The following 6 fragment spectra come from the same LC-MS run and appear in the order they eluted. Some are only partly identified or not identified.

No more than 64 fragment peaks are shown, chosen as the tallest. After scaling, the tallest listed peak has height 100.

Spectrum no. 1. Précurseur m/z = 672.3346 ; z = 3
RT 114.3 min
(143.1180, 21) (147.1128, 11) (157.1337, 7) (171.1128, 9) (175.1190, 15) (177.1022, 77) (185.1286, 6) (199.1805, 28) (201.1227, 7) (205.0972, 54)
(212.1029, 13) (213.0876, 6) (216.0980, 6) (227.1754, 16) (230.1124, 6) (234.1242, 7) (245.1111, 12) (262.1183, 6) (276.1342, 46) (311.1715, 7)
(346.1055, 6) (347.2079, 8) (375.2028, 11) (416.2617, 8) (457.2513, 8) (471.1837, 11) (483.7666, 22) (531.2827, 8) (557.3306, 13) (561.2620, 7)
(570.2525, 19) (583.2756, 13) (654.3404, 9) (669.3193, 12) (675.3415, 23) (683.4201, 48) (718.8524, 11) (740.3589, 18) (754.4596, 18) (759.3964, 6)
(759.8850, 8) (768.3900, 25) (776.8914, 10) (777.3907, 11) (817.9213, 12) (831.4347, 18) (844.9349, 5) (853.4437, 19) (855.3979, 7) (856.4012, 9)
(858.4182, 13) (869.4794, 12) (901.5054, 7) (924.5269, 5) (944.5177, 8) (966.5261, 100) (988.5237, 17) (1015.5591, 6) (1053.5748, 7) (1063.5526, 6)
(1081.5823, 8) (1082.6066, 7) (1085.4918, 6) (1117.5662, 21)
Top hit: no reliable match

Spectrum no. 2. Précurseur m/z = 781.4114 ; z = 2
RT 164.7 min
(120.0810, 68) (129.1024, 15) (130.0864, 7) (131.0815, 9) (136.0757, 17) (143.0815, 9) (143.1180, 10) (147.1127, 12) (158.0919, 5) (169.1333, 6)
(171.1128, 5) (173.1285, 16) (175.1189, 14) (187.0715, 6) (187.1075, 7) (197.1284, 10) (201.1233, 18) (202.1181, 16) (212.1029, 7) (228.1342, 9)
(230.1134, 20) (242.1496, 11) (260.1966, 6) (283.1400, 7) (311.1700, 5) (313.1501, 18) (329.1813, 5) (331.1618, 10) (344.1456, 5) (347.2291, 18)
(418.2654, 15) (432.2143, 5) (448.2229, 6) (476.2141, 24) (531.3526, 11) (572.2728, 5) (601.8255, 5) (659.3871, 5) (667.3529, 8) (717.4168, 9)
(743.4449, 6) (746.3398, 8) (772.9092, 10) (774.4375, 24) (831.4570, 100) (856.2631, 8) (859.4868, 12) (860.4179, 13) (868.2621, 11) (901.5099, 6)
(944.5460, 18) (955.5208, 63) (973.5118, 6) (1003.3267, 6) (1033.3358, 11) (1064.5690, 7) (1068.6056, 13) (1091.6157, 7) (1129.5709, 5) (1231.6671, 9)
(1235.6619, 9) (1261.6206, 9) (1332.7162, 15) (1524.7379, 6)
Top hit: [Carbamidomethyl]-TATYLPDLVEVQR
P(correct): 0.60
Other possibilities: anything else [0.40]
Labelled peaks:
(120.0810, 68) [?] (129.1024, 15) [?] (130.0864, 7) [?] (131.0815, 9) [a1] (136.0757, 17) [immonium Y] (143.0815, 9) [?] (143.1180, 10) [?] (147.1127, 12) [?] (158.0919, 5) [y1-17] (169.1333, 6) [?]
(171.1128, 5) [?] (173.1285, 16) [?] (175.1189, 14) [y1] (187.0715, 6) [?] (187.1075, 7) [?] (197.1284, 10) [?] (201.1233, 18) [?] (202.1181, 16) [a2] (212.1029, 7) [b2-18] (228.1342, 9) [?]
(230.1134, 20) [b2] (242.1496, 11) [?] (260.1966, 6) [?] (283.1400, 7) [?] (311.1700, 5) [?] (313.1501, 18) [b3-18] (329.1813, 5) [?] (331.1618, 10) [b3] (344.1456, 5) [?] (347.2291, 18) [?]
(418.2654, 15) [?] (432.2143, 5) [?] (448.2229, 6) [?] (476.2141, 24) [b4-18] (531.3526, 11) [?] (572.2728, 5) [?] (601.8255, 5) [?] (659.3871, 5) [?] (667.3529, 8) [?] (717.4168, 9) [?]
(743.4449, 6) [y6] (746.3398, 8) [?] (772.9092, 10) [?] (774.4375, 24) [?] (831.4570, 100) [?] (856.2631, 8) [?] (859.4868, 12) [?] (860.4179, 13) [?] (868.2621, 11) [?] (901.5099, 6) [?]
(944.5460, 18) [?] (955.5208, 63) [y8] (973.5118, 6) [?] (1003.3267, 6) [?] (1033.3358, 11) [?] (1064.5690, 7) [?] (1068.6056, 13) [y9] (1091.6157, 7) [?] (1129.5709, 5) [?] (1231.6671, 9) [y10]
(1235.6619, 9) [?] (1261.6206, 9) [?] (1332.7162, 15) [y11] (1524.7379, 6) [?]

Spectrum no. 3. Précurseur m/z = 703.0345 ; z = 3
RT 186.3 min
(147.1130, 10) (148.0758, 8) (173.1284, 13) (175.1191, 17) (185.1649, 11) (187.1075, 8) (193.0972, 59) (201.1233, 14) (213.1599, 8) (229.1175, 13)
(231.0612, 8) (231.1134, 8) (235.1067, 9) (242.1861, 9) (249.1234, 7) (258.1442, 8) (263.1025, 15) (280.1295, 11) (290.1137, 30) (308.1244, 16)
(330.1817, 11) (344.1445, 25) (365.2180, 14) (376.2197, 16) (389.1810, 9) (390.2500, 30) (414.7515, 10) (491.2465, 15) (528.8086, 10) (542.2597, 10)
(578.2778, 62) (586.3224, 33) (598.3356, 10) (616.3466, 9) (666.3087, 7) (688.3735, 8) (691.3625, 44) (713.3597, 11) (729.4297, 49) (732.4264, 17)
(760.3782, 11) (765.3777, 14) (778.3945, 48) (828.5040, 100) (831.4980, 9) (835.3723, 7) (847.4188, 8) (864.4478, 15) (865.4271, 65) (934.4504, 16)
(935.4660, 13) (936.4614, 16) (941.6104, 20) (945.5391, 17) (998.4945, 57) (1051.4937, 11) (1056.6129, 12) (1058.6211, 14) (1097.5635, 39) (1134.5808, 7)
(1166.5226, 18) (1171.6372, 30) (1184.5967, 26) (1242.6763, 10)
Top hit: [Delta:H(2)C(2)]-LLHPELVIDDASSLSDTQK
P(correct): 0.70
Other possibilities: anything else [0.30]
Labelled peaks:
(147.1130, 10) [y1] (148.0758, 8) [?] (173.1284, 13) [internal SL-28] (175.1191, 17) [?] (185.1649, 11) [internal LV-28] (187.1075, 8) [?] (193.0972, 59) [?] (201.1233, 14) [internal SL] (213.1599, 8) [internal LV] (229.1175, 13) [internal ID]
(231.0612, 8) [internal DD] (231.1134, 8) [?] (235.1067, 9) [?] (242.1861, 9) [?] (249.1234, 7) [?] (258.1442, 8) [y2-17] (263.1025, 15) [?] (280.1295, 11) [?] (290.1137, 30) [?] (308.1244, 16) [?]
(330.1817, 11) [?] (344.1445, 25) [internal IDD] (365.2180, 14) [b6^2] (376.2197, 16) [y3] (389.1810, 9) [?] (390.2500, 30) [b3] (414.7515, 10) [b7^2] (491.2465, 15) [y4] (528.8086, 10) [b9^2] (542.2597, 10) [?]
(578.2778, 62) [y5] (586.3224, 33) [b10^2] (598.3356, 10) [b5-18] (616.3466, 9) [b5] (666.3087, 7) [?] (688.3735, 8) [?] (691.3625, 44) [y6] (713.3597, 11) [?] (729.4297, 49) [b6] (732.4264, 17) [?]
(760.3782, 11) [y7-18] (765.3777, 14) [?] (778.3945, 48) [y7] (828.5040, 100) [b7] (831.4980, 9) [?] (835.3723, 7) [?] (847.4188, 8) [y8-18] (864.4478, 15) [?] (865.4271, 65) [y8] (934.4504, 16) [?]
(935.4660, 13) [?] (936.4614, 16) [y9] (941.6104, 20) [?] (945.5391, 17) [?] (998.4945, 57) [?] (1051.4937, 11) [y10] (1056.6129, 12) [b9] (1058.6211, 14) [?] (1097.5635, 39) [?] (1134.5808, 7) [?]
(1166.5226, 18) [y11] (1171.6372, 30) [b10] (1184.5967, 26) [?] (1242.6763, 10) [b11]

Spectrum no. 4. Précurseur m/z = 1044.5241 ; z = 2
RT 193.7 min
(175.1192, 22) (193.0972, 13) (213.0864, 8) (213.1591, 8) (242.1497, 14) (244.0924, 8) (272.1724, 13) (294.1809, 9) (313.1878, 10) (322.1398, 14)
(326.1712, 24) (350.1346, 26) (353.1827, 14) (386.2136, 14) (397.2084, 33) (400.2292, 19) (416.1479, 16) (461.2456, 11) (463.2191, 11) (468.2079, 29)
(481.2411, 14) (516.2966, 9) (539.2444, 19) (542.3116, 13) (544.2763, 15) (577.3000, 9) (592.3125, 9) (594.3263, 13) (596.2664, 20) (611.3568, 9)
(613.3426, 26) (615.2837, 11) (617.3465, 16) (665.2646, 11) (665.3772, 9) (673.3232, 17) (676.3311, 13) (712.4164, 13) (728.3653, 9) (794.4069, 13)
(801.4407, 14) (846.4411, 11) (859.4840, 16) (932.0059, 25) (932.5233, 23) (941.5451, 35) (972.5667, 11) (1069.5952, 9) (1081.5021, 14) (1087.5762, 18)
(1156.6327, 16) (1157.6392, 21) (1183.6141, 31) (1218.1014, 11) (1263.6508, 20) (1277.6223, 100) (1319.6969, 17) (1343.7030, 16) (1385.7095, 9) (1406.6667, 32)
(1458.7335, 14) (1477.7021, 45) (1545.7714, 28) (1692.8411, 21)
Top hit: GIVNNLAEPVFS[Formyl]SDTPMIR
P(correct): 0.20
Other possibilities: GIVNNLAEPVFSS[Formyl]DTPMIR [0.20]; anything else [0.60]
Localization is not certain.
Labelled peaks, assuming the first:
(175.1192, 22) [y1] (193.0972, 13) [?] (213.0864, 8) [?] (213.1591, 8) [?] (242.1497, 14) [?] (244.0924, 8) [?] (272.1724, 13) [?] (294.1809, 9) [?] (313.1878, 10) [?] (322.1398, 14) [?]
(326.1712, 24) [internal EPV] (350.1346, 26) [internal FS[Formyl]S] (353.1827, 14) [?] (386.2136, 14) [?] (397.2084, 33) [internal AEPV] (400.2292, 19) [?] (416.1479, 16) [?] (461.2456, 11) [?] (463.2191, 11) [?] (468.2079, 29) [?]
(481.2411, 14) [b5-17] (516.2966, 9) [y4] (539.2444, 19) [?] (542.3116, 13) [?] (544.2763, 15) [?] (577.3000, 9) [?] (592.3125, 9) [?] (594.3263, 13) [b6-17] (596.2664, 20) [?] (611.3568, 9) [b6]
(613.3426, 26) [?] (615.2837, 11) [?] (617.3465, 16) [y5] (665.2646, 11) [?] (665.3772, 9) [?] (673.3232, 17) [?] (676.3311, 13) [?] (712.4164, 13) [?] (728.3653, 9) [?] (794.4069, 13) [b8-17]
(801.4407, 14) [?] (846.4411, 11) [?] (859.4840, 16) [?] (932.0059, 25) [?] (932.5233, 23) [?] (941.5451, 35) [?] (972.5667, 11) [?] (1069.5952, 9) [?] (1081.5021, 14) [y9] (1087.5762, 18) [?]
(1156.6327, 16) [?] (1157.6392, 21) [?] (1183.6141, 31) [?] (1218.1014, 11) [?] (1263.6508, 20) [?] (1277.6223, 100) [y11] (1319.6969, 17) [?] (1343.7030, 16) [?] (1385.7095, 9) [?] (1406.6667, 32) [y12]
(1458.7335, 14) [?] (1477.7021, 45) [y13] (1545.7714, 28) [?] (1692.8411, 21) [?]

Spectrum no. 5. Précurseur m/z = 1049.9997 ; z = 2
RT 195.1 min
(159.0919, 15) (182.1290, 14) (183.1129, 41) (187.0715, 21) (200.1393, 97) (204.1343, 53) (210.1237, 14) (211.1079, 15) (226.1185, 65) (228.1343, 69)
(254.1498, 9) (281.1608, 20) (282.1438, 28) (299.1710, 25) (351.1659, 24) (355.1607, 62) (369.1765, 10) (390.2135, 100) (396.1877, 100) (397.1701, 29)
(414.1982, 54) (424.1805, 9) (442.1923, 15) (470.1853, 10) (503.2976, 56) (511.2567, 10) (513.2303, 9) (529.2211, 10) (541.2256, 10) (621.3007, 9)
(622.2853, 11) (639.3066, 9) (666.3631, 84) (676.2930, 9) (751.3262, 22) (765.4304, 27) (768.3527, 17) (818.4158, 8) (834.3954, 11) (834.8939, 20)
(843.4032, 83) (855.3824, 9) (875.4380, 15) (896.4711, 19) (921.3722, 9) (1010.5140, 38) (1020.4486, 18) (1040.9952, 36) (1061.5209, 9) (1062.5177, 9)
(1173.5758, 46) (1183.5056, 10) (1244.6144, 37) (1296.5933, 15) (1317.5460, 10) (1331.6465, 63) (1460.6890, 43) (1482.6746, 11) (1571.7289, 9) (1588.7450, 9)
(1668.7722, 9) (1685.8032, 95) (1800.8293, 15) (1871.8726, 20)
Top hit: unidentified

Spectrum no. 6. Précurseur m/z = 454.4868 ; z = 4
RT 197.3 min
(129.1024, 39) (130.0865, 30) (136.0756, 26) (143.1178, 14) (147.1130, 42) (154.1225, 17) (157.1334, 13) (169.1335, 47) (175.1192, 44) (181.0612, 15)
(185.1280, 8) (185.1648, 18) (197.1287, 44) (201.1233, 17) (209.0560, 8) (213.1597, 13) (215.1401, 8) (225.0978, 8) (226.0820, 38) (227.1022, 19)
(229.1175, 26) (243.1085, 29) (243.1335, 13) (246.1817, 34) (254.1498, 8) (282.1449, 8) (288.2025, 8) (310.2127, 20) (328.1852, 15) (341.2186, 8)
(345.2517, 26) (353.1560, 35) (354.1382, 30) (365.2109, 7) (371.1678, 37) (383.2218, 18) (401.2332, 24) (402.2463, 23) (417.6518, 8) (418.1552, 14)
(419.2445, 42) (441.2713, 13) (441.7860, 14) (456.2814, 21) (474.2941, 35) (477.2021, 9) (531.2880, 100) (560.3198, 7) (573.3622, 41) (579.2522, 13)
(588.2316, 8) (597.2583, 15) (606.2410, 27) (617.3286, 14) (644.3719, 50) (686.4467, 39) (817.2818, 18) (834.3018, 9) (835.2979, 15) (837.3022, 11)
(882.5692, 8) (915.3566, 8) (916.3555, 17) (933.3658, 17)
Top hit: QNQPEIAVPVLVEVVK with an iron(III) ion in place of three protons (+52.911 Da); the site is not settled
P(correct): 0.90
Other possibilities: none
Labelled peaks:
(129.1024, 39) [y1-18] (130.0865, 30) [y1-17] (136.0756, 26) [?] (143.1178, 14) [?] (147.1130, 42) [y1] (154.1225, 17) [?] (157.1334, 13) [?] (169.1335, 47) [?] (175.1192, 44) [?] (181.0612, 15) [?]
(185.1280, 8) [?] (185.1648, 18) [?] (197.1287, 44) [?] (201.1233, 17) [?] (209.0560, 8) [?] (213.1597, 13) [?] (215.1401, 8) [?] (225.0978, 8) [b2-18] (226.0820, 38) [b2-17] (227.1022, 19) [?]
(229.1175, 26) [?] (243.1085, 29) [b2] (243.1335, 13) [?] (246.1817, 34) [y2] (254.1498, 8) [?] (282.1449, 8) [?] (288.2025, 8) [?] (310.2127, 20) [internal PVL] (328.1852, 15) [internal VEV] (341.2186, 8) [?]
(345.2517, 26) [y3] (353.1560, 35) [b3-18] (354.1382, 30) [b3-17] (365.2109, 7) [?] (371.1678, 37) [b3] (383.2218, 18) [?] (401.2332, 24) [?] (402.2463, 23) [?] (417.6518, 8) [?] (418.1552, 14) [?]
(419.2445, 42) [?] (441.2713, 13) [internal VLVE] (441.7860, 14) [y8^2] (456.2814, 21) [y4-18] (474.2941, 35) [y4] (477.2021, 9) [?] (531.2880, 100) [?] (560.3198, 7) [?] (573.3622, 41) [y5] (579.2522, 13) [?]
(588.2316, 8) [?] (597.2583, 15) [?] (606.2410, 27) [?] (617.3286, 14) [?] (644.3719, 50) [?] (686.4467, 39) [y6] (817.2818, 18) [?] (834.3018, 9) [b7] (835.2979, 15) [?] (837.3022, 11) [?]
(882.5692, 8) [y8] (915.3566, 8) [b8-18] (916.3555, 17) [?] (933.3658, 17) [b8]

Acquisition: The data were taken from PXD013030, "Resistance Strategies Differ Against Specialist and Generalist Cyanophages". The sample: organism: Synechococcus; treatment: cyanophage infection. Proteins were proteolysed with trypsin. MS/MS on Q Exactive, fragmentation by HCD.